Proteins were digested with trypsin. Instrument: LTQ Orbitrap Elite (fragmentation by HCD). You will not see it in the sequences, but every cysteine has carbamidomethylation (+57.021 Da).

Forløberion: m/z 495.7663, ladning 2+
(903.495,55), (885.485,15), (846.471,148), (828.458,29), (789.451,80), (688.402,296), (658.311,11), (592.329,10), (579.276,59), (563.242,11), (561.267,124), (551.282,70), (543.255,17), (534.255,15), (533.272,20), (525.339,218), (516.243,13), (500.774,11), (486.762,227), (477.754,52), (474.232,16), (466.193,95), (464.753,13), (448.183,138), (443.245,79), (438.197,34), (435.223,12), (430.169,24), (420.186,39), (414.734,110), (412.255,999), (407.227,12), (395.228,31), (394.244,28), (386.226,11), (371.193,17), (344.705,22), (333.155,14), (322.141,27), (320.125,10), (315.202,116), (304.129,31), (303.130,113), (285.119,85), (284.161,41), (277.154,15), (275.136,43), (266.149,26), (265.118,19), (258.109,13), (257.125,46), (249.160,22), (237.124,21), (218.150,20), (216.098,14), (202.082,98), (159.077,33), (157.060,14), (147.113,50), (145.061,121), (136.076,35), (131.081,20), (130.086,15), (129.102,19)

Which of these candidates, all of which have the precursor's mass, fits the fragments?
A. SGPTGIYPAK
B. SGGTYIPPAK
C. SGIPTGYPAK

SGGTYIPPAK, option B.

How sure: 0.99
Ions assigned:
y1-H2O: 129.102
y1-NH3: 130.086
internal-GT-CO: 131.081
Y immonium: 136.076
b2: 145.061
y1: 147.113
internal-GT: 159.077
b3: 202.082
internal-GGT: 216.098
y2: 218.150
internal-TY-CO: 237.124
internal-YI-CO: 249.160
internal-TY: 265.118
internal-PPA: 266.149
a4: 275.136
internal-YI: 277.154
b4-H2O: 285.119
b4: 303.130
internal-GTY-H2O: 304.129
y3: 315.202
internal-GTY: 322.141
y6++: 344.705
y7-H2O++: 386.226
y4-H2O: 394.244
y7++: 395.228
y4: 412.255
y8-H2O++: 414.734
internal-GTYI: 435.223
a5: 438.197
y9-H2O++: 443.245
b5-H2O: 448.183
b5: 466.193
precursor-H2O++: 486.762
y5: 525.339
a6: 551.282
b6-H2O: 561.267
b6: 579.276
y6: 688.402
y7: 789.451
y8-H2O: 828.458
y8: 846.471
y9-H2O: 885.485
y9: 903.495